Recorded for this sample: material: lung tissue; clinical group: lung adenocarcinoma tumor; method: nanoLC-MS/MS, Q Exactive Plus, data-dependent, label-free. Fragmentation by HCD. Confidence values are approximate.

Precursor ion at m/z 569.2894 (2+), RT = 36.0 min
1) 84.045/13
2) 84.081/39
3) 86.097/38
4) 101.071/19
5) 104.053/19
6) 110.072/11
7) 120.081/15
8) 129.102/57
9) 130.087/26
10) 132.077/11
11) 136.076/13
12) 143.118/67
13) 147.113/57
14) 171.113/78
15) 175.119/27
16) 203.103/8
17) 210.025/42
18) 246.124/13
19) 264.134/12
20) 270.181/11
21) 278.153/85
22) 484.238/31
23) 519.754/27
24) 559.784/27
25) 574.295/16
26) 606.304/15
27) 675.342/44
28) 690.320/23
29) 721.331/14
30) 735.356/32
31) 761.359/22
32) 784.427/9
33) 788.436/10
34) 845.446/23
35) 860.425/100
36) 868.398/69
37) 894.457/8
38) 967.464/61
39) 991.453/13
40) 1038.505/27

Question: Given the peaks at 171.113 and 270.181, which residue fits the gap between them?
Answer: Gap 99.068: valine (V), residue mass 99.068.

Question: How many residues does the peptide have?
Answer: 10 residues.

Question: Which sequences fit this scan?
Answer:
1. VAVFDRGDMK (99%)

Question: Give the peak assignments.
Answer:
84.08: immonium K-NH3
104.05: immonium M
120.08: immonium F
129.10: y1-H2O
130.09: y1-NH3
143.12: a2
147.11: y1
171.11: b2
270.18: b3
278.15: y2
484.24: y8++
519.75: y9++
606.30: y5
721.33: y6
860.43: b8
868.40: y7
967.46: y8
1038.51: y9

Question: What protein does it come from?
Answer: Napsin-A (NAPSA, O96009), residues 382 to 391.

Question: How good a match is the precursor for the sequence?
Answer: Theoretical m/z = 569.2897, thus error = -0.5 ppm.